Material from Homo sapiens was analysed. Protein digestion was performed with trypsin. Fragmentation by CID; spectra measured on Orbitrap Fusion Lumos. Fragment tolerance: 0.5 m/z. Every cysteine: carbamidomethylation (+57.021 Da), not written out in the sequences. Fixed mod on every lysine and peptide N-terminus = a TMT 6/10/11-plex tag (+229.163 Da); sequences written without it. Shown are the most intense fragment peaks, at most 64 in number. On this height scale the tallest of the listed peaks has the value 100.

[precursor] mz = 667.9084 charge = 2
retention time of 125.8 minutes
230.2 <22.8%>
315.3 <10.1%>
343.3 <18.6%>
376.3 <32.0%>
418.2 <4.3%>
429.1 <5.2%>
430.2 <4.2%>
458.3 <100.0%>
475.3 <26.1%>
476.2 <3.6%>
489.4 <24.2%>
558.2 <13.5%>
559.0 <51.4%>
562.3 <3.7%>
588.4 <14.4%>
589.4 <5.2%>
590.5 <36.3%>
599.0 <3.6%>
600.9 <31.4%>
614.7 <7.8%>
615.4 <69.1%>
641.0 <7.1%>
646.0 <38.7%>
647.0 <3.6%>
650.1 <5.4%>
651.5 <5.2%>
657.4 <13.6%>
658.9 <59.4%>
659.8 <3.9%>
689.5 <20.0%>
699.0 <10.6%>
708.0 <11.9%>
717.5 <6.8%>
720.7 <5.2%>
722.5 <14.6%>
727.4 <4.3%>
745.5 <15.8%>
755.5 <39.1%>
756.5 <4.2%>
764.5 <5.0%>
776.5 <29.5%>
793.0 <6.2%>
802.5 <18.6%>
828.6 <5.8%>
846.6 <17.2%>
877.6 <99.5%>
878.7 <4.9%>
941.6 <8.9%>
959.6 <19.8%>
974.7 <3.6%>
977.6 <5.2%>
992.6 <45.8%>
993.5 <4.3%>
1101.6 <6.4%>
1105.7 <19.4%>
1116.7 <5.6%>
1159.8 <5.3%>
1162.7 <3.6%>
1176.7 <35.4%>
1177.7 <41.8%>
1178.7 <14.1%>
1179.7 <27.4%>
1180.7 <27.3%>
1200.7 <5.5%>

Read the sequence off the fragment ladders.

Given a precursor m/z of 667.9084 and a charge of 2+, the neutral mass equals 1333.802 Da.

The y series goes from the C-terminus, and its starting value is water plus a proton (19.018):
y1 376.3: +357.3 = K(+229.16)
y2 489.4: +113.1 = L/I
y3 590.5: +101.1 = T
y4 776.5: +186.0 = W
y5 877.6: +101.1 = T
y6 992.6: +115.0 = D
Beyond the last y ion, up to the whole peptide (MH+): 342.2 = L/I with the terminal +229.16

In the b series, reading runs from the N-terminus and begins at a proton (1.007):
b1 343.3: +342.3 = L/I with the terminal +229.16
b2 458.3: +115.0 = D
b4 745.5: +287.2 = possibly M + R, or T + W (order not shown)
b5 846.6: +101.1 = T
b6 959.6: +113.0 = L/I
Delta (MH+ - H2O - last b): 357.2 = K(+229.16)

The matched peptide reads LDTWTLK and has a calculated mass of 1333.801 Da. Telling L from I takes more than these masses.

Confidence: 99%
Ion assignments: 458.3: b2; 877.6: y5; 658.9: p-H2O++; 992.6: y6; 590.5: y3; 376.3: y1; 776.5: y4; 489.4: y2; 959.6: b6; 343.3: b1; 846.6: b5; 745.5: b4; 315.3: a1; 941.6: b6-H2O; 717.5: a4; 828.6: b5-H2O; 878.7: y5 isotope; 993.5: y6 isotope; 727.4: b4-H2O; 974.7: y6-H2O